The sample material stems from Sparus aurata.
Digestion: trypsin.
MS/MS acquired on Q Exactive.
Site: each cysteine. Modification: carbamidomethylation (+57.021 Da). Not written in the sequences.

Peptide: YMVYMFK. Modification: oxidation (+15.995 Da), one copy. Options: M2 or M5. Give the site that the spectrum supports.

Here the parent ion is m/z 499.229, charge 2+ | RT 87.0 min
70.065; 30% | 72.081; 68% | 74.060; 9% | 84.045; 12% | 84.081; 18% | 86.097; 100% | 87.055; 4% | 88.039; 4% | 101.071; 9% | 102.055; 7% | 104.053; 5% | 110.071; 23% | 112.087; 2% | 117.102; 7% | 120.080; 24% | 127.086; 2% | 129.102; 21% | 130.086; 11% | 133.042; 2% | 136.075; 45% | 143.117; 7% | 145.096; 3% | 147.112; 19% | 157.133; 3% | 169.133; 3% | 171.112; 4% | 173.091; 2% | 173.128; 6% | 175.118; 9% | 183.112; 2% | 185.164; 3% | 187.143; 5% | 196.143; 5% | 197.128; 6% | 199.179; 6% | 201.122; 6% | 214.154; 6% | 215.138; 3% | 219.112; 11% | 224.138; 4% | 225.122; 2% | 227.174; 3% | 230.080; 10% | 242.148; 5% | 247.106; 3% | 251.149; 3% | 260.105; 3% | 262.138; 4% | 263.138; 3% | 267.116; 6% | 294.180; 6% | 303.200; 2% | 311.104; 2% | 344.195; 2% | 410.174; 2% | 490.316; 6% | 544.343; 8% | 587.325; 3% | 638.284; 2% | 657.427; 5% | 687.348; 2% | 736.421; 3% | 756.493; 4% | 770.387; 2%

Localization to M2 is in line with b2 at 311.104, b3 at 410.174 and y5 at 687.348; localization to M5 is not. The residue carrying it is M2: YM(+15.99)VYMFK.

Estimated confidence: 98%
Interpreted peaks: 72.081 -> Imm-V, 84.081 -> Imm-K-NH3, 104.053 -> Imm-M, 120.080 -> Imm-F, 129.102 -> y1-H2O, 130.086 -> y1-NH3, 136.075 -> Imm-Y, 147.112 -> y1, 247.106 -> b2-CH4SO, 294.180 -> y2, 311.104 -> b2, 410.174 -> b3, 687.348 -> y5, 770.387 -> y6-CH4SO